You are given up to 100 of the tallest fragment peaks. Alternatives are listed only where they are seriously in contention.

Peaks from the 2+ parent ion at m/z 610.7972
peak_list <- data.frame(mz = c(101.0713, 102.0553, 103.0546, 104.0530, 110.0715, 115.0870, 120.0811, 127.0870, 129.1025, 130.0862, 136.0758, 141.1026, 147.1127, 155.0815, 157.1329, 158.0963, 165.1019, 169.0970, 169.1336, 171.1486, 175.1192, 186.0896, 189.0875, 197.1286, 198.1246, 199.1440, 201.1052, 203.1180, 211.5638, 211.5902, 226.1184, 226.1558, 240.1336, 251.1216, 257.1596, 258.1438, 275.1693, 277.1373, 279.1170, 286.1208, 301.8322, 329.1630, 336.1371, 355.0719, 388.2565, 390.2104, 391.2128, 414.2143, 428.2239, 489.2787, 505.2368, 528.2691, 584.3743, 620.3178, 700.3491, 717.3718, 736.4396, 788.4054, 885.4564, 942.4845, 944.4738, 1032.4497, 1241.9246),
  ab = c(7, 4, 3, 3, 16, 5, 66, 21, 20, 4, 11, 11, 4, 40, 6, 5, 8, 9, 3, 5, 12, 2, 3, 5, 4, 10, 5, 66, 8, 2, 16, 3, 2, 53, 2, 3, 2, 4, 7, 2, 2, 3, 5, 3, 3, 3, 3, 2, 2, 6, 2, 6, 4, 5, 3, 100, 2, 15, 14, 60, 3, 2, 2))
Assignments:
717.37,y6
120.08,immonium F
942.48,y9
251.12,a2
155.08,int(GP)
127.09,int(GP-CO)
226.12,int(GPA)
788.41,y7
885.46,y8
175.12,y1
141.10,int(PA-CO)
169.10,int(PA)
279.12,b2
101.07,immonium Q
489.28,y4
336.14,b3
620.32,y5
104.05,immonium M
700.35,y6-NH3
286.12,int(MGP)
257.16,y2-NH3
Assignment: FMGPAPMSQVR
ID confidence: 0.99
Other candidates: nothing close
PTMs: none
Theoretical neutral mass: 1219.5842 Da
Precursor error: -3.6 ppm
Cleavages seen: 7 of 10
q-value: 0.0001
From protein: Succinate dehydrogenase iron-sulfur subunit (sdhB, P08066)
Residues: 174-184
Taxon: Bacillus subtilis
Measured neutral mass: 1219.580 Da
Order not shown by the fragments: F1-M2, S8-V10

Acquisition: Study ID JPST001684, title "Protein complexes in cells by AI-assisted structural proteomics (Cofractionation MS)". The origin of the sample is Bacillus subtilis subsp. subtilis str. 168. The sample: strain: 168. Cleaved with trypsin. Instrument = Q Exactive.